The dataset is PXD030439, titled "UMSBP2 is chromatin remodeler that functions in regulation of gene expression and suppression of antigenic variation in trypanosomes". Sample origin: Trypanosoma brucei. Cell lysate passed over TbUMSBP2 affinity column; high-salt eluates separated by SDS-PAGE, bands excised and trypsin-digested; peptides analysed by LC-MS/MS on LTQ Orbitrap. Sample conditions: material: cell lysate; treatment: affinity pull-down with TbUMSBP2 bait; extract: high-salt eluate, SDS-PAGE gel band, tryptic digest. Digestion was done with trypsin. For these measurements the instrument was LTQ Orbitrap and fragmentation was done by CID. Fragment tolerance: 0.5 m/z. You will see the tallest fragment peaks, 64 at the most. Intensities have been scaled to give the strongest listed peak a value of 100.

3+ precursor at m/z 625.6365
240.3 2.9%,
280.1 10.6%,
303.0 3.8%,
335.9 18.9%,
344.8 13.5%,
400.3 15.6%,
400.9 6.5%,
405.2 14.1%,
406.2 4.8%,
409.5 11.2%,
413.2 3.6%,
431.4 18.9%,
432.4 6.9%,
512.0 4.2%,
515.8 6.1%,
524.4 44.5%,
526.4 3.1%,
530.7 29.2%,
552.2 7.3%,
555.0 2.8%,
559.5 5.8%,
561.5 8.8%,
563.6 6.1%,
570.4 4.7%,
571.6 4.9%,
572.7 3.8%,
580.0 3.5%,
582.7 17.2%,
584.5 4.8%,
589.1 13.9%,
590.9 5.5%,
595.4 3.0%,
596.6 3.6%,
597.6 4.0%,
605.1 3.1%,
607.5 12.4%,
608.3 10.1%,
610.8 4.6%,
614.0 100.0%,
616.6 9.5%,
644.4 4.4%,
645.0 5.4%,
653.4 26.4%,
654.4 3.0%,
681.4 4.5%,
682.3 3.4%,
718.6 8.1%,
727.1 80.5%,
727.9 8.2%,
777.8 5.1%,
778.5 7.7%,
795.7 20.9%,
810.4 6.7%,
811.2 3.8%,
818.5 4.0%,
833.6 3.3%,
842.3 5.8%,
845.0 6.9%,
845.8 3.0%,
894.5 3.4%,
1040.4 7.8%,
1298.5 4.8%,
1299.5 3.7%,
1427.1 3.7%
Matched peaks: y11 2+ = 727.1 | y8 2+ = 524.4 | y12 3+ = 530.7 | y10 2+ = 653.4 | y12 2+ = 795.7 | y3 = 431.4 | y14 3+ = 582.7 | b4-H2O = 405.2 | y9 2+ = 589.1 | y5 2+ = 344.8 | y6 2+ = 409.5 | y4 2+ = 280.1 | b9-H2O = 1040.4 | b5-H2O = 552.2 | y13 2+ = 845.0 | y3 13C = 432.4 | b7-H2O = 810.4 | y4 = 559.5 | b4-H2O 13C = 406.2 | b11-H2O = 1298.5 | b5 = 570.4 | y2 = 303.0 | b11-H2O 13C = 1299.5 | y3-H2O = 413.2
Possible peptides:
* EGVHFEETEEEKKQR - 0.99
PTMs: none
Theoretical neutral mass: 1873.8806 Da
Intensity explained: 53%
Protein: Heat shock protein 83 (HSP83, P12861)
Position in protein: 522-536
Organism: Trypanosoma brucei
Neutral mass: 1873.888 Da